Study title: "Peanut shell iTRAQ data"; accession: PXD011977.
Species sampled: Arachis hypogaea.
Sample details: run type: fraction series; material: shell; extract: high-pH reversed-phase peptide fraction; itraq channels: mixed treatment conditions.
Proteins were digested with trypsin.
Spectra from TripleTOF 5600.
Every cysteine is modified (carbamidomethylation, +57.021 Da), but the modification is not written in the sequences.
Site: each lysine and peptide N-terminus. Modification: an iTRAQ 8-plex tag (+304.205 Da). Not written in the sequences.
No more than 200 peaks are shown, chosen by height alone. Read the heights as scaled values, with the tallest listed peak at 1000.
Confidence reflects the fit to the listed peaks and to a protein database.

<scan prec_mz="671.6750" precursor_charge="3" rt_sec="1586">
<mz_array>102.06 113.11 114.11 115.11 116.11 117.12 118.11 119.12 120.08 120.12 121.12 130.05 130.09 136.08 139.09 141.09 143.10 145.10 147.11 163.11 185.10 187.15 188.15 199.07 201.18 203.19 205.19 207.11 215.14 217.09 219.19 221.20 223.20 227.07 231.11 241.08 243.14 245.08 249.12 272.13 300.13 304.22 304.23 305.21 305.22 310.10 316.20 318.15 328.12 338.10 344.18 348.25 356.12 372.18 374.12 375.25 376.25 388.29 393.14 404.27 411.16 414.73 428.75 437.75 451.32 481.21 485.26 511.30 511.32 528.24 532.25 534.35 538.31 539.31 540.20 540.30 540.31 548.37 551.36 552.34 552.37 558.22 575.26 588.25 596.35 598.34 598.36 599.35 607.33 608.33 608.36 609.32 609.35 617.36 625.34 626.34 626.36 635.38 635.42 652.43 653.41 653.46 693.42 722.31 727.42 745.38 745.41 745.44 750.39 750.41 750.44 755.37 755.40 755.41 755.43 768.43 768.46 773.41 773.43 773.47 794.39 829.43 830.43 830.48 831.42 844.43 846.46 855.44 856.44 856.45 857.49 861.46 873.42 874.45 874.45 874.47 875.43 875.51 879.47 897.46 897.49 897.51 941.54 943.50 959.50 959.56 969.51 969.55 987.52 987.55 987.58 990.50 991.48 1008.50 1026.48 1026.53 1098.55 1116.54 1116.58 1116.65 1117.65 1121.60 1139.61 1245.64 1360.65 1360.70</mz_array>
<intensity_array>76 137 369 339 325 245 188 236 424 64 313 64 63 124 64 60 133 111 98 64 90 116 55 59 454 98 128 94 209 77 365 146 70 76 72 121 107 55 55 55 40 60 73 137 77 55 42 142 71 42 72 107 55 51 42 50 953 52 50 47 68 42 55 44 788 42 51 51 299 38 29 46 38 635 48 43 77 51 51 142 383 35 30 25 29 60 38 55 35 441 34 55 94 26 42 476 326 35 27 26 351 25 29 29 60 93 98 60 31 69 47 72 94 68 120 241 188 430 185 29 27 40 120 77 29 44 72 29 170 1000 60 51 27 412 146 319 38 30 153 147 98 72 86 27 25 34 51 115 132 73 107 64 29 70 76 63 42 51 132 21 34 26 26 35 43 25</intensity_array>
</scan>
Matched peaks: 451.32 [y1]; 552.37 [y2]; 653.41 [y3]; 768.43 [y4]; 897.49 [y5]; 1026.53 [y6]; 1139.61 [y7]; 376.25 [b1]; 539.31 [b2]; 626.34 [b3]; 773.41 [b4]; 874.45 [b5]; 987.55 [b6]; 1116.58 [b7]; 1245.64 [b8]; 1360.65 [b9]; 534.35 [y2-H2O]; 750.44 [y4-H2O]; 879.47 [y5-H2O]; 1008.50 [y6-H2O]; 1121.60 [y7-H2O]; 608.33 [b3-H2O]; 755.41 [b4-H2O]; 856.45 [b5-H2O]; 969.55 [b6-H2O]; 1098.55 [b7-H2O]; 348.25 [a1]; 511.32 [a2]; 598.34 [a3]; 745.41 [a4]; 846.46 [a5]; 227.07 [internal-ED-H2O]; 231.11 [internal-FT-H2O]; 243.14 [internal-LE]; 245.08 [internal-ED]; 249.12 [internal-FT]; 344.18 [internal-TLE]; 374.12 [internal-EED]; 113.11 [reporter]; 114.11 [reporter]; 115.11 [reporter]; 116.11 [reporter]; 117.12 [reporter]; 118.11 [reporter]; 119.12 [reporter]; 120.12 [reporter]; 540.31 [b2 M+1]
Plausible peptides:
#1 AYSFTLEEDTTK - almost certain
Mods: only the fixed ones
Elemental formula: C76[13C]14H141N19[15N]2O30
Backbone bonds with an ion: 11 of 11
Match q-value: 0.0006
Source protein: E1 ubiquitin-activating enzyme (Ahy_A07g032472, A0A445C6Y4)
Neutral mass: 2012.003 Da